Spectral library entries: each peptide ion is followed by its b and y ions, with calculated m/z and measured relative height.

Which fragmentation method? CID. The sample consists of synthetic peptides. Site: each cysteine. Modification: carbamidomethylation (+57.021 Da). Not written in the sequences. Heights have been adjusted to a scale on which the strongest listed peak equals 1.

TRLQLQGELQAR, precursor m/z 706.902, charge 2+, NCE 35
246.16=0.034 [y2]
258.16=0.119 [b2]
370.72=0.017 [b6^2]
371.24=0.068 [b3]
374.21=0.085 [y3]
463.76=0.034 [b8^2]
487.30=0.864 [y4]
499.30=0.153 [b4]
520.30=0.051 [b9^2]
521.79=0.017 [y9^2]
578.33=0.034 [y10^2]
584.33=0.102 [b10^2]
612.38=0.169 [b5]
616.34=0.068 [y5]
619.85=0.034 [b11^2]
656.38=0.169 [y11^2]
673.36=0.593 [y6]
740.44=0.305 [b6]
797.46=0.102 [b7]
801.42=0.475 [y7]
914.51=0.525 [y8]
926.51=1.000 [b8]
1039.59=0.220 [b9]
1042.56=0.271 [y9]
1155.65=0.542 [y10]
1167.65=0.220 [b10]
1238.69=0.305 [b11]

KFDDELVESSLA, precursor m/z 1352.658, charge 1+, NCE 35
391.20=0.047 [b3]
506.25=0.163 [y5]
635.27=0.140 [b5]
748.35=0.419 [b6]
847.42=1.000 [b7]
962.47=0.047 [y9]
976.46=0.721 [b8]
1063.49=0.395 [b9]
1150.53=0.488 [b10]
1263.61=0.604 [b11]

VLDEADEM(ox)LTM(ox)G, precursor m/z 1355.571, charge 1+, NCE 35
437.21=0.020 [y4]
528.27=0.010 [b5]
584.24=0.180 [y5]
643.29=0.070 [b6]
713.28=0.070 [y6]
772.34=0.120 [b7]
828.31=0.100 [y7]
899.35=0.140 [y8]
919.37=0.490 [b8]
1028.39=0.070 [y9]
1032.46=0.700 [b9]
1133.50=0.580 [b10]
1143.42=0.180 [y10]
1280.54=1.000 [b11]

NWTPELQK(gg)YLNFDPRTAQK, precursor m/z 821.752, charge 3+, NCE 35
301.13=0.220 [b2]
302.18=0.040 [y5^2]
346.21=0.010 [y3]
350.71=0.190 [y6^2]
402.18=0.130 [b3]
447.26=0.020 [y4]
538.78=0.030 [y9^2]
556.28=0.010 [b8^2]
595.32=0.030 [y10^2]
603.36=0.010 [y5]
628.27=0.020 [b5]
637.81=0.010 [b9^2]
676.85=0.040 [y11^2]
700.41=0.640 [y6]
741.36=0.040 [b6]
751.38=0.020 [b11^2]
797.92=0.040 [y12^2]
861.95=0.030 [y13^2]
869.42=0.030 [b7]
882.42=0.070 [b13^2]
918.49=0.100 [y14^2]
930.95=0.030 [b14^2]
962.51=0.030 [y8]
983.01=0.040 [y15^2]
1009.00=0.020 [b15^2]
1031.54=1.000 [y16^2]
1059.52=0.040 [b16^2]
1076.55=0.040 [y9]
1082.06=0.520 [y17^2]
1095.04=0.020 [b17^2]
1111.55=0.020 [b8]
1159.07=0.060 [b18^2]
1175.10=0.010 [y18^2]
1189.63=0.030 [y10]
1763.84=0.020 [b13]

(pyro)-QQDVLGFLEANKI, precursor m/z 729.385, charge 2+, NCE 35
240.10=0.010 [b2]
260.20=0.050 [y2]
355.12=0.080 [b3]
374.24=0.040 [y3]
445.28=0.090 [y4]
446.25=0.020 [y8^2]
454.19=0.350 [b4]
552.33=0.010 [y10^2]
567.28=0.360 [b5]
574.32=0.190 [y5]
624.30=0.210 [b6]
663.84=1.000 [b12^2]
687.40=0.220 [y6]
771.37=0.420 [b7]
834.47=0.040 [y7]
884.45=0.240 [b8]
891.49=0.320 [y8]
1004.58=0.160 [y9]
1013.49=0.130 [b9]
1084.53=0.100 [b10]
1198.57=0.080 [b11]
1326.67=0.070 [b12]

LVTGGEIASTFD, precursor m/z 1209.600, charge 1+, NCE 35
428.25=0.034 [b5]
540.23=0.052 [y5]
557.29=0.121 [b6]
653.31=0.155 [y6]
670.38=0.431 [b7]
741.41=0.879 [b8]
782.36=0.069 [y7]
828.45=0.535 [b9]
839.38=0.034 [y8]
896.40=0.103 [y9]
929.49=0.621 [b10]
997.45=0.569 [y10]
1076.56=1.000 [b11]